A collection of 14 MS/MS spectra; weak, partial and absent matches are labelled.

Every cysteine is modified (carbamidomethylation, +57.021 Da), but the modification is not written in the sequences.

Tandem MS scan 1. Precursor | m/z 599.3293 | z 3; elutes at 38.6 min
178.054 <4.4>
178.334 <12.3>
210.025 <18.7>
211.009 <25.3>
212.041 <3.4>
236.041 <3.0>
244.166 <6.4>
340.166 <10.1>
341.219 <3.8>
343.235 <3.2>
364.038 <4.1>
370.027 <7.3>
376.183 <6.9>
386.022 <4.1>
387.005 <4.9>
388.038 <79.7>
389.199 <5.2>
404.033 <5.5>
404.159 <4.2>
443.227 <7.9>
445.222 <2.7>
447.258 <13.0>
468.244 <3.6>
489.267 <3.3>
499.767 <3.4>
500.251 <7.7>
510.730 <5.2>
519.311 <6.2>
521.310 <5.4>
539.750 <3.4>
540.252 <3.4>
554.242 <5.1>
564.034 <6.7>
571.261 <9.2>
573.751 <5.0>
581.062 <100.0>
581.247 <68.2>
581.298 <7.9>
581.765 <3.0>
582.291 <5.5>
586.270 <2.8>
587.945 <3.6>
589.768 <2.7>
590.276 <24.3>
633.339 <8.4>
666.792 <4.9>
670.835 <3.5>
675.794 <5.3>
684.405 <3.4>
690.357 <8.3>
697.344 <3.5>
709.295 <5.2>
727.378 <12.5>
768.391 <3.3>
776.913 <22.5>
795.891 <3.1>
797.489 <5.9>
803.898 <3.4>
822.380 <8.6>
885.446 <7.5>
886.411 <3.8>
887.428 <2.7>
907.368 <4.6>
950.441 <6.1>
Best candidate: IAAACGENVILNNIVPK (75%)
Peak identities: 244.166 is y2; 343.235 is y3; 684.405 is y6; 797.489 is y7; 886.411 is b9

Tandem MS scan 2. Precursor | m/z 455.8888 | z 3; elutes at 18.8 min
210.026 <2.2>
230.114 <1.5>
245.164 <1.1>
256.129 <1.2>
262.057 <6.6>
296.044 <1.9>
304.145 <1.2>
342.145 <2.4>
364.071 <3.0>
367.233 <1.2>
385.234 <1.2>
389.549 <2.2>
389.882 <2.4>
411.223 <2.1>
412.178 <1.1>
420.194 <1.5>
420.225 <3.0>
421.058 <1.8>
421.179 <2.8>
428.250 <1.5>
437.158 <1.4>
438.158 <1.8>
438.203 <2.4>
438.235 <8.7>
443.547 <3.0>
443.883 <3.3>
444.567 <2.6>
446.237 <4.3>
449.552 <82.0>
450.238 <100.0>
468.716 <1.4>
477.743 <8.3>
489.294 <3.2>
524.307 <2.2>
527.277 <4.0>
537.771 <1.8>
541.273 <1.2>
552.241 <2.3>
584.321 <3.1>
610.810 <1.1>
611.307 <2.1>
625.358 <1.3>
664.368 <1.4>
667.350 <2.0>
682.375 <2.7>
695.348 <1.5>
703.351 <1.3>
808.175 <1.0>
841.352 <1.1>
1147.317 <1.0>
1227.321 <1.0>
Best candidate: IHGEDMGTLYTK at M+1 (75%)
Peak identities: 411.223 is y3; 524.307 is y4; 625.358 is y5; 682.375 is y6; 552.241 is b5; 342.145 is b6^2; 841.352 is b8; 421.179 is b8^2; 664.368 is y6-H2O; 412.178 is b8-H2O^2; 468.716 is b9-H2O^2; 449.552 is parent-H2O^3

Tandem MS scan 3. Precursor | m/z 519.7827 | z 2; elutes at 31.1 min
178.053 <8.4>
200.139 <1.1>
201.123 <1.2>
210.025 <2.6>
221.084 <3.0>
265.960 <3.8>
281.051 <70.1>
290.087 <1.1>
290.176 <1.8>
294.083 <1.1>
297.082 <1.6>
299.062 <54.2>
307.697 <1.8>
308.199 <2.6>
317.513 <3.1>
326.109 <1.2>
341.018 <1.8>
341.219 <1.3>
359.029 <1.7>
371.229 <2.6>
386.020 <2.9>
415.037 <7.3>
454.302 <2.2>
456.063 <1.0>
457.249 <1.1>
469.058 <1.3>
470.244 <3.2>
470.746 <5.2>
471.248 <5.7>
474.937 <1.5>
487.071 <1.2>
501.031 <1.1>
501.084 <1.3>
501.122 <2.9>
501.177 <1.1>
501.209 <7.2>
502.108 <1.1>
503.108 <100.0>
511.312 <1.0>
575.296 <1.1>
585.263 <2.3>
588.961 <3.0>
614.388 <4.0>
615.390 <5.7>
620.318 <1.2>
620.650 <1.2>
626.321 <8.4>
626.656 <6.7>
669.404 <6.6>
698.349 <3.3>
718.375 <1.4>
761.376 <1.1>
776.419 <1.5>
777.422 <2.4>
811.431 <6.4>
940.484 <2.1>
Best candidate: not identified

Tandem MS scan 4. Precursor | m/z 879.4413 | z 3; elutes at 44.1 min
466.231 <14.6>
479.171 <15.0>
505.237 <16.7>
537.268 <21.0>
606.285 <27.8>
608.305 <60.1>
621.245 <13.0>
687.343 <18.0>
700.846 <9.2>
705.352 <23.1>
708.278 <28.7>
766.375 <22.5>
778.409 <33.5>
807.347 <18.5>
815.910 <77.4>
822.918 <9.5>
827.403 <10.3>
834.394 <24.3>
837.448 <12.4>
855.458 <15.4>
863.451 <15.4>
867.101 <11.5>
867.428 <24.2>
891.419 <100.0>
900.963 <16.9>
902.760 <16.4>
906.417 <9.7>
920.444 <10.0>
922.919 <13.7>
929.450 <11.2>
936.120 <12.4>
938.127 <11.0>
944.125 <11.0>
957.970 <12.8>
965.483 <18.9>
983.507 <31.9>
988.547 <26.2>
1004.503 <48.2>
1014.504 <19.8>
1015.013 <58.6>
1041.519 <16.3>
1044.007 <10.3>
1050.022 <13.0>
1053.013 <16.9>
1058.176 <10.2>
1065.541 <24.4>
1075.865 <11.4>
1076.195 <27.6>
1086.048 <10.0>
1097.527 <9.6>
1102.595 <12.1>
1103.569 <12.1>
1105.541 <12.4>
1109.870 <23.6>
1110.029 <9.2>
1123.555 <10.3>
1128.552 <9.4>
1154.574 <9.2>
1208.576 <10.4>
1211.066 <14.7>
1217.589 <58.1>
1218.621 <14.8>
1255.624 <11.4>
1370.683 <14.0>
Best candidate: NPTLSQTIQGNTYDNPIGLAAGFDK at M+1 (90%)
Peak identities: 466.231 is y4; 537.268 is y5; 608.305 is y6; 778.409 is y8; 988.547 is y10; 1102.595 is y11; 1105.541 is y21^2; 855.458 is b8; 983.507 is b9; 1154.574 is b11; 1255.624 is b12; 1053.013 is y20-H2O^2; 837.448 is b8-H2O

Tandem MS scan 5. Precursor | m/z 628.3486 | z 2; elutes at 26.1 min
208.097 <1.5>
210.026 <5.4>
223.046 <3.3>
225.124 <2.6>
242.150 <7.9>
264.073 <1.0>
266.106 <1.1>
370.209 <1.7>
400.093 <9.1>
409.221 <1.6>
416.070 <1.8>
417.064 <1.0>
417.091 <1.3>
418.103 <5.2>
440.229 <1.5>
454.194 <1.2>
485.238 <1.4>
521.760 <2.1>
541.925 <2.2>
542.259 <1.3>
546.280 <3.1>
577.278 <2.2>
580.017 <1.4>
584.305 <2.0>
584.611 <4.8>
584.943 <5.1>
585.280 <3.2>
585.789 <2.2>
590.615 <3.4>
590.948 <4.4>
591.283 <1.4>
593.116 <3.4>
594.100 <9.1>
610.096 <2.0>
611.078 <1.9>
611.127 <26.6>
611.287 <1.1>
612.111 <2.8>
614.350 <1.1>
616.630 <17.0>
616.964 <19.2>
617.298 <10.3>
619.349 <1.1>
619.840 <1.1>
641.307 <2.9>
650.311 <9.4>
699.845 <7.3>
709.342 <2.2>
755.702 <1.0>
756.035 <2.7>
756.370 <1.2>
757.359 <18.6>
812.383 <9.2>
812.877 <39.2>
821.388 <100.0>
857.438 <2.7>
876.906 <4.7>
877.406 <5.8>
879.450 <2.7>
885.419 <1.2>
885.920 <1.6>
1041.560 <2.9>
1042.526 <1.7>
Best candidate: ITALNEGLEAPK (45%)
Peak identities: 614.350 is y6; 857.438 is y8; 1041.560 is y10; 619.349 is parent-H2O^2; 619.840 is parent-NH3^2

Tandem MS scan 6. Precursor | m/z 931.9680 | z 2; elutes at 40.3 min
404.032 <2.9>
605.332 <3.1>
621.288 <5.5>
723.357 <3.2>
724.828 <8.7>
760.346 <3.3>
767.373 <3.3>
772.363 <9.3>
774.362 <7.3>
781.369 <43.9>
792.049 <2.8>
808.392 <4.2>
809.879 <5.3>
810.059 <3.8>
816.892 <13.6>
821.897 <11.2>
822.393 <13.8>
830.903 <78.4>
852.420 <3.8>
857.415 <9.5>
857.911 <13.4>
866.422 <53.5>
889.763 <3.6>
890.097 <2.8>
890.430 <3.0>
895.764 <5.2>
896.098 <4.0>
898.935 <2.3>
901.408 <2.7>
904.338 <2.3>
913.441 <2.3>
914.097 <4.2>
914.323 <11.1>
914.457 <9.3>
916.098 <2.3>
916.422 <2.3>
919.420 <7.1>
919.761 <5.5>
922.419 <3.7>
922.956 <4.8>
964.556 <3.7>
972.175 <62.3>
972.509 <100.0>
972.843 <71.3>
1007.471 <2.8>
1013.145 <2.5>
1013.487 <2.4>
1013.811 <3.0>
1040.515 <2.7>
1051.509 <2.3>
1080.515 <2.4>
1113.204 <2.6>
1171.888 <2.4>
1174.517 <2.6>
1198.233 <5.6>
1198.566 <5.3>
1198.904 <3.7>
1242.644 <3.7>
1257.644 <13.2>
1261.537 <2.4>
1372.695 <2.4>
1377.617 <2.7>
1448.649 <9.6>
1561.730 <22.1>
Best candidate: SQYLEDYNQHVAIVAL (55%)
Peak identities: 964.556 is y9; 1242.644 is y11; 621.288 is b5; 1377.617 is b11; 1448.649 is b12; 724.828 is b12^2; 1561.730 is b13; 781.369 is b13^2; 830.903 is b14^2; 866.422 is b15^2; 772.363 is b13-H2O^2; 821.897 is b14-H2O^2; 822.393 is b14-NH3^2; 857.415 is b15-H2O^2; 857.911 is b15-NH3^2; 922.956 is parent-H2O^2

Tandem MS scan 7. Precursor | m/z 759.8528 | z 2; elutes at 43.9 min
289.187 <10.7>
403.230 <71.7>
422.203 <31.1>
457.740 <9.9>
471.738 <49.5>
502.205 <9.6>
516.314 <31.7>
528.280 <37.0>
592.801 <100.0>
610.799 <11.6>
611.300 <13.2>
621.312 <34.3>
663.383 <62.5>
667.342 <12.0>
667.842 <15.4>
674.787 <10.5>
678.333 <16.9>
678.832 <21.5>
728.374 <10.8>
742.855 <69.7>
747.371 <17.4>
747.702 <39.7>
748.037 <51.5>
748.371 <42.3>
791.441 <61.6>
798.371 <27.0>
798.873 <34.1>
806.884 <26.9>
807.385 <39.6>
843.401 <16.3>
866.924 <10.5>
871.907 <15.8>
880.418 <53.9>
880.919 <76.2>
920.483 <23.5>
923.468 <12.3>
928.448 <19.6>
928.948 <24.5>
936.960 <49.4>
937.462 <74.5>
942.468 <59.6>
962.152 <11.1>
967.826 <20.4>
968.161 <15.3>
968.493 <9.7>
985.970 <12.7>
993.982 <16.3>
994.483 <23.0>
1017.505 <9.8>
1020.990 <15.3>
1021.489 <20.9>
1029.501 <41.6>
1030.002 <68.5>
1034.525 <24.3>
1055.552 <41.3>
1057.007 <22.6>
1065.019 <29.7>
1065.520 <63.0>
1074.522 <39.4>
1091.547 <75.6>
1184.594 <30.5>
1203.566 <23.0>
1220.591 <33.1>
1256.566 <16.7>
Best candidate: SGNEQQWLNQAPF (50%)
Peak identities: 1256.566 is b11

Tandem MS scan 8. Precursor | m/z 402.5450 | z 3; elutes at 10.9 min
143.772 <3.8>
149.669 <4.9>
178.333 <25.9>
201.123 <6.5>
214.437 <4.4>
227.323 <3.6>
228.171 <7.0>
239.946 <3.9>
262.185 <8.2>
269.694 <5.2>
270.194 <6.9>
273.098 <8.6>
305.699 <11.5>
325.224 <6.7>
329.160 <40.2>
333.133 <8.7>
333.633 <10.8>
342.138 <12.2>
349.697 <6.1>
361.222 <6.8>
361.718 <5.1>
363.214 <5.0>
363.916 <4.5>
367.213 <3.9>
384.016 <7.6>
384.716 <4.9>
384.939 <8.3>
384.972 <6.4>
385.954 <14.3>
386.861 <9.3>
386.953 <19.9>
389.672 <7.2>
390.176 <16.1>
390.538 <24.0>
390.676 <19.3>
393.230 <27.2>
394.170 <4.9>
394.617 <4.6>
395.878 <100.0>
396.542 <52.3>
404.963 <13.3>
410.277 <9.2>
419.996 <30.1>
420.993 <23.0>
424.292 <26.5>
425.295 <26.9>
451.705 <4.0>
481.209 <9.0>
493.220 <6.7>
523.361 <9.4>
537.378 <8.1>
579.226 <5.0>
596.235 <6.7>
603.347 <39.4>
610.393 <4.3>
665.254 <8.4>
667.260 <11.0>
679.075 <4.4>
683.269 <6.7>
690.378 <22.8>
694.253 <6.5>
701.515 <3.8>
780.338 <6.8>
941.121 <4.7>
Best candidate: KAPILSDSSCK (98%)
Peak identities: 481.209 is y4; 596.235 is y5; 683.269 is y6; 342.138 is y6^2; 410.277 is b4; 523.361 is b5; 262.185 is b5^2; 610.393 is b6; 305.699 is b6^2; 363.214 is b7^2; 665.254 is y6-H2O; 333.133 is y6-H2O^2; 389.672 is y7-H2O^2; 396.542 is parent-H2O^3

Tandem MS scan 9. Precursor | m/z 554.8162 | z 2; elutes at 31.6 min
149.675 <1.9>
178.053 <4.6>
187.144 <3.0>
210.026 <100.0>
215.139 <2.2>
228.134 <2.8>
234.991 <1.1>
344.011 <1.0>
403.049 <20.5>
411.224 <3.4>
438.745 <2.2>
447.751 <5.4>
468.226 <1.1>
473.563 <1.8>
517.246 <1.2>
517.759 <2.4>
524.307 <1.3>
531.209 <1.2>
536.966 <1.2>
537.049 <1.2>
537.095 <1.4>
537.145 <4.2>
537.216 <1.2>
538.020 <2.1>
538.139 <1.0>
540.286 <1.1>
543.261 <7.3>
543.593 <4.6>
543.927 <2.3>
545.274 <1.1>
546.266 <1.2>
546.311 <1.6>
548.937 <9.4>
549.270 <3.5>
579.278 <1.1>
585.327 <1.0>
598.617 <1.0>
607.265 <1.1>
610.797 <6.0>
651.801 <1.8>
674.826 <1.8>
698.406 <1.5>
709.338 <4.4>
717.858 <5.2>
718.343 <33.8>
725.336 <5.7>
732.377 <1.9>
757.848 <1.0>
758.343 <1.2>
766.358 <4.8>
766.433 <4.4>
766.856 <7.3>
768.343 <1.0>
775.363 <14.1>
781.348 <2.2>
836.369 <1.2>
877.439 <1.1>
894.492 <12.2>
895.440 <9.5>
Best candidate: TLQEILTYK (35%)
Peak identities: 411.224 is y3; 524.307 is y4; 766.433 is y6; 894.492 is y7; 447.751 is y7^2; 215.139 is b2; 585.327 is b5; 698.406 is b6; 438.745 is y7-H2O^2; 187.144 is a2

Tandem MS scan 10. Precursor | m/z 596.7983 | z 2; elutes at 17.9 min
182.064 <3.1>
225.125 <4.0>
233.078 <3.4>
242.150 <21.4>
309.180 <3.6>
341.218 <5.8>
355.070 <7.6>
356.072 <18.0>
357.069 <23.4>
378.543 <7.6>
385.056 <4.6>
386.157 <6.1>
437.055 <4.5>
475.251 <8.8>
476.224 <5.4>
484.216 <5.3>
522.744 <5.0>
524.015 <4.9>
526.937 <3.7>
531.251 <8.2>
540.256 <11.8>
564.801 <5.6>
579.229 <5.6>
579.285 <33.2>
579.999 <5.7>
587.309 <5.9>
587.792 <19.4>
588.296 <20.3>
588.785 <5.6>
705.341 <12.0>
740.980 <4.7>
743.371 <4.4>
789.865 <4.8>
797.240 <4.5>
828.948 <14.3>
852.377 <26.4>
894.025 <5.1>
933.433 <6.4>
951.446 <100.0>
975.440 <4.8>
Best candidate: IQVM(ox)TEEQAK (99%)
Peak identities: 475.251 is y4; 705.341 is y6; 852.377 is y7; 951.446 is y8; 476.224 is y8^2; 540.256 is y9^2; 242.150 is b2; 341.218 is b3; 975.440 is b8; 933.433 is y8-H2O; 531.251 is y9-H2O^2; 225.125 is b2-NH3; 564.801 is parent-CH4SO^2; 587.792 is parent-H2O^2; 588.296 is parent-H2O^2+i

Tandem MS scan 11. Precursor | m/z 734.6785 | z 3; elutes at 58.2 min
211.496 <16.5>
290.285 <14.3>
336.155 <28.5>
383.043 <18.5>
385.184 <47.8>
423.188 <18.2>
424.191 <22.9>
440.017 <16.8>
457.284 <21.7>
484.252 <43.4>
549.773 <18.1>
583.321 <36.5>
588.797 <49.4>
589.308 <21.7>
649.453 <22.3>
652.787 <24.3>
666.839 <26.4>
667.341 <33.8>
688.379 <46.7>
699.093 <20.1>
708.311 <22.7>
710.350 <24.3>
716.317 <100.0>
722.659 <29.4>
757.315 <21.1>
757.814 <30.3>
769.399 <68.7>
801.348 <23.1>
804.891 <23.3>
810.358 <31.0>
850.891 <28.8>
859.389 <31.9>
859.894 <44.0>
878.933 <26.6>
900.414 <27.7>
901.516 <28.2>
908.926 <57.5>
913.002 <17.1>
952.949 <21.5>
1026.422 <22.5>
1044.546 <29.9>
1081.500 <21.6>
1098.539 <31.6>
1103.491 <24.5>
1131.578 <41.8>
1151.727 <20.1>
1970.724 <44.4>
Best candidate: DNSEFFEGVNM(ox)NLVDWLR at M+1 (65%)
Peak identities: 589.308 is y4; 688.379 is y5; 588.797 is y9^2; 666.839 is y11^2; 804.891 is y13^2; 1044.546 is y8-H2O; 667.341 is y11^2+i

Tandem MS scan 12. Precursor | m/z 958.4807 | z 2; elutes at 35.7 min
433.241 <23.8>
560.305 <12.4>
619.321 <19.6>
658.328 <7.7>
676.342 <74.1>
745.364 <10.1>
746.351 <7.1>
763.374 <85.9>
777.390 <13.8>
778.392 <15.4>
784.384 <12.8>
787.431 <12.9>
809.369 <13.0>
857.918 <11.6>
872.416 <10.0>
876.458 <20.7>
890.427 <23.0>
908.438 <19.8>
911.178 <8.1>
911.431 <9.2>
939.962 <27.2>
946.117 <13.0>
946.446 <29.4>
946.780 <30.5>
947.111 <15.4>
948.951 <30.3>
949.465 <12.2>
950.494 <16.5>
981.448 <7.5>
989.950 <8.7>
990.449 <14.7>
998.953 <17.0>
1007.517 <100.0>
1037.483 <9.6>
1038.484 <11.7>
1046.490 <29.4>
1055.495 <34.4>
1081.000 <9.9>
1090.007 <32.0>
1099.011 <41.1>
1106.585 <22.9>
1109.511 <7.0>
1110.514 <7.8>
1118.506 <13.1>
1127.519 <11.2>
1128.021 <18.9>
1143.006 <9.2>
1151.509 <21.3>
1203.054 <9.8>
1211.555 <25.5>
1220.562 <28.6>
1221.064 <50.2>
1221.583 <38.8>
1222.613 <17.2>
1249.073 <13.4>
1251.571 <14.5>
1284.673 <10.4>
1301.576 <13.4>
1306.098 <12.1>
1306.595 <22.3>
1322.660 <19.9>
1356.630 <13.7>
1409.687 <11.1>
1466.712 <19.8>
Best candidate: LSFTGSTDVGYQVAEAAAK at M+1 (99%)
Peak identities: 560.305 is y6; 787.431 is y8; 950.494 is y9; 1007.517 is y10; 1106.585 is y11; 1322.660 is y13; 1409.687 is y14; 1466.712 is y15; 784.384 is y16^2; 857.918 is y17^2; 809.369 is b8; 908.438 is b9; 890.427 is b9-H2O; 1110.514 is b11-H2O; 949.465 is parent-NH3^2

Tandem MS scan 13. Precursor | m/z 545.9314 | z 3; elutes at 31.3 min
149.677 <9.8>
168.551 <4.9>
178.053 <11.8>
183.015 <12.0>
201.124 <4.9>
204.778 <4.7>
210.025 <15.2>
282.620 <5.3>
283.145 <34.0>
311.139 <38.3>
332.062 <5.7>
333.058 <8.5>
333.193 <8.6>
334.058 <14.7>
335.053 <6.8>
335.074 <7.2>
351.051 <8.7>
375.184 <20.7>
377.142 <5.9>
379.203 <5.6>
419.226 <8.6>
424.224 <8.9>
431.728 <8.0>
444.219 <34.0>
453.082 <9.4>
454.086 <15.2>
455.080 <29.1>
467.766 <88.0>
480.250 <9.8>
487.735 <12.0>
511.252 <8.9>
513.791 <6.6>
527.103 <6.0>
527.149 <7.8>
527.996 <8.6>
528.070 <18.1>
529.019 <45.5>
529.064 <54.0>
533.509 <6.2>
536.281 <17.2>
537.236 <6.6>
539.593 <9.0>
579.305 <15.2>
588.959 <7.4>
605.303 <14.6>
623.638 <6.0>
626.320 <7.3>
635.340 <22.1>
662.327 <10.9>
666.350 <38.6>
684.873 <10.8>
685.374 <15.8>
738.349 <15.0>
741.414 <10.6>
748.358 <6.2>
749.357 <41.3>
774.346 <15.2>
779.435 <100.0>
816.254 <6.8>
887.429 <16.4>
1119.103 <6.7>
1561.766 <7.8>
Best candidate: AAAGTECLISGWGNTK (90%)
Peak identities: 419.226 is y4; 605.303 is y5; 662.327 is y6; 749.357 is y7; 375.184 is y7^2; 431.728 is y8^2; 774.346 is b8; 887.429 is b9; 738.349 is y14-H2O^2

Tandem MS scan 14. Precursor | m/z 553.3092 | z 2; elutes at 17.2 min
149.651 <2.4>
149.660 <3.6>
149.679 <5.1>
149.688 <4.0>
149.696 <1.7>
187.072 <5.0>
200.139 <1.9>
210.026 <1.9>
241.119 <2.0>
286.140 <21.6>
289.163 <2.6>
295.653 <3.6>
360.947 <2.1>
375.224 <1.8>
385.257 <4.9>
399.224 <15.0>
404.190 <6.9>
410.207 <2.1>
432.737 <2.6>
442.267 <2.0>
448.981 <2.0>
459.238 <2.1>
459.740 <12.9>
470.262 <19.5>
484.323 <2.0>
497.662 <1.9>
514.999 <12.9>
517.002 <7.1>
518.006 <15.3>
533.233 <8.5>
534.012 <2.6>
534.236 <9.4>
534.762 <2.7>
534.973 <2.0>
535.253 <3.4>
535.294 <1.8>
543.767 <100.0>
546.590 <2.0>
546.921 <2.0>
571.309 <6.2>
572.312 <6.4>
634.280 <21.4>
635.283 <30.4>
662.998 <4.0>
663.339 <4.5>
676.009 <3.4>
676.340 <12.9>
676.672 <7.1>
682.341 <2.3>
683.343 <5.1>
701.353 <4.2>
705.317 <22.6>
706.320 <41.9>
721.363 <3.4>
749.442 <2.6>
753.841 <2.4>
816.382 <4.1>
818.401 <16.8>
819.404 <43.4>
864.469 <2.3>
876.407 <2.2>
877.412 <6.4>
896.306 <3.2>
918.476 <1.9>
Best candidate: LQDHQVPIR (55%)
Peak identities: 385.257 is y3; 484.323 is y4; 749.442 is y6; 375.224 is y6^2; 864.469 is y7; 432.737 is y7^2; 721.363 is b6

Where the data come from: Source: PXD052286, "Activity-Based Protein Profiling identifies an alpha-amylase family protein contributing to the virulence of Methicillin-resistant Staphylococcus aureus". The origin of the sample is Staphylococcus aureus. The sample: strain: USA300 JE2; material: cells; medium: tryptic soy agar with 100 mM MgCl2; time: 24 h growth; extract: streptavidin enrichment of probe-labelled proteins. Peptides were generated by digestion with trypsin. The spectra come from LTQ Orbitrap, and fragmentation was by CID.